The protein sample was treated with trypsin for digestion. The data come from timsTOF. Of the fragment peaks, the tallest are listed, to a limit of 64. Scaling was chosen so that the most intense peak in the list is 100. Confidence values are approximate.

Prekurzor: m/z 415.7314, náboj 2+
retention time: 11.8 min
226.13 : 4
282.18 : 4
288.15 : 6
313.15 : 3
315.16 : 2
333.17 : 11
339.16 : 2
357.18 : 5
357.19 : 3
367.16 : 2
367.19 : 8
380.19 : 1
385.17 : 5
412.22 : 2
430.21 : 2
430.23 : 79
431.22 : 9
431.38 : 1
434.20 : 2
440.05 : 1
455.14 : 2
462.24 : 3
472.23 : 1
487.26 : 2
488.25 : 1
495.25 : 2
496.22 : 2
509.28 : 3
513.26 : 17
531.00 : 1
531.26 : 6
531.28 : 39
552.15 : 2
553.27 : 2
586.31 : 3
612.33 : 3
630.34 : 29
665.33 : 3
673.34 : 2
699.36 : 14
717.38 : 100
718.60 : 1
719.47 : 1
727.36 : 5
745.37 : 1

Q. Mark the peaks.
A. 333.17 (y3), 430.23 (y4), 531.28 (y5), 630.34 (y6), 717.38 (y7), 315.16 (y3-H2O), 412.22 (y4-H2O), 513.26 (y5-H2O), 612.33 (y6-H2O), 699.36 (y7-H2O), 282.18 (b3-H2O), 288.15 (internal SVT), 385.17 (internal TPGE)

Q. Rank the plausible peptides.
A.
#1 ISVTPGEK (confidence 99%)

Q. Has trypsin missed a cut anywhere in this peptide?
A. Zero missed sites.

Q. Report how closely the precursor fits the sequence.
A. Calculated m/z: 415.7345; error: -7.6 ppm.